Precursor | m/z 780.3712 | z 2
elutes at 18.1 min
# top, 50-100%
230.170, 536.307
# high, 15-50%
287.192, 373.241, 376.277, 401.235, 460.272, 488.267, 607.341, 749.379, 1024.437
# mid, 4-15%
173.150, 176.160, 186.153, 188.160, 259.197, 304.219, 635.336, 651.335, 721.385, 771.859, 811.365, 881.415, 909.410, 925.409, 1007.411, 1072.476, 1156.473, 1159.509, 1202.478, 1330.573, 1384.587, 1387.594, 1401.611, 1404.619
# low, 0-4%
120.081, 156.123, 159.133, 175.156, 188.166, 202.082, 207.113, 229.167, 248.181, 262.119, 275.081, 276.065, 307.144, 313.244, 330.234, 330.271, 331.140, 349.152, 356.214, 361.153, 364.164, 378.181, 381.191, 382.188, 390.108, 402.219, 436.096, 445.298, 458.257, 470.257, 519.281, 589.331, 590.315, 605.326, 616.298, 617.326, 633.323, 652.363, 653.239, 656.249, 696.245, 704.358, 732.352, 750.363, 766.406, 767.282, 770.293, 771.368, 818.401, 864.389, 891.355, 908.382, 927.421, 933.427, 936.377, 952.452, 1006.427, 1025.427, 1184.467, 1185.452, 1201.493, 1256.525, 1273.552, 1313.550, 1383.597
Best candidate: [TMT6plex]-GNSFNC[Carbamidomethyl]DC[Carbamidomethyl]K[TMT6plex]
Match probability: 99%
Modifications: a TMT 6/10/11-plex tag on the N-terminus, carbamidomethylation on C6, carbamidomethylation on C8 and a TMT 6/10/11-plex tag on K9 | Share of listed intensity explained: 75% | Bond coverage: 8 of 8 | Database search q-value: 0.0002 | Source protein: Leucine-rich glioma-inactivated protein 1 (Lgi1, Q8K4Y5) | Position in protein: 172-180 | Measured neutral mass: 1558.728 Da | Order taken from the database: none
Ion assignments: cleaved tag 230.170, y(2) 536.307, b(7) 1024.437, b(3) 488.267, a(3) 460.272, a(4) 607.341, b(2) 401.235, b(1) 287.192, b(5) 749.379, y(1) 376.277, a(2) 373.241, b(4) 635.336, y(5) 925.409, y(4) 811.365, a(6) 881.415, y(3) 651.335, a(1) 259.197, y(6) 1072.476, b(7)-NH3 1007.411, precursor-NH3²⁺ 771.859, a(5) 721.385, b(6) 909.410, y(7) 1159.509, a(8) 1156.473, b(3)-H2O 470.257, y(5)-NH3 908.382, b(8) 1184.467, immonium F 120.081, internal NC[Carbamidomethyl] 275.081, internal NC[Carbamidomethyl]D 390.108, b(4)-H2O 617.326, y(8) 1273.552, internal C[Carbamidomethyl]D 276.065, b(5)-NH3 732.352, internal NSF 349.152, precursor-H2O²⁺ 771.368, internal C[Carbamidomethyl]DC[Carbamidomethyl] 436.096, internal NSF-H2O 331.140, y(8)-NH3 1256.525, internal FN 262.119, y(2)-NH3 519.281, b(7)-H2O 1006.427, internal NS 202.082, y(3)-H2O 633.323

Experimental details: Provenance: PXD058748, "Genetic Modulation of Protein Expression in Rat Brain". This sample is of Rattus norvegicus origin. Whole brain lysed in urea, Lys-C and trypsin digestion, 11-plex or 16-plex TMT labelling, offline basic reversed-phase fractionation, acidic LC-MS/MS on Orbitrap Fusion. Experimental condition: material: whole brain. The digest was prepared with trypsin. Data were collected with HCD fragmentation on Orbitrap Fusion.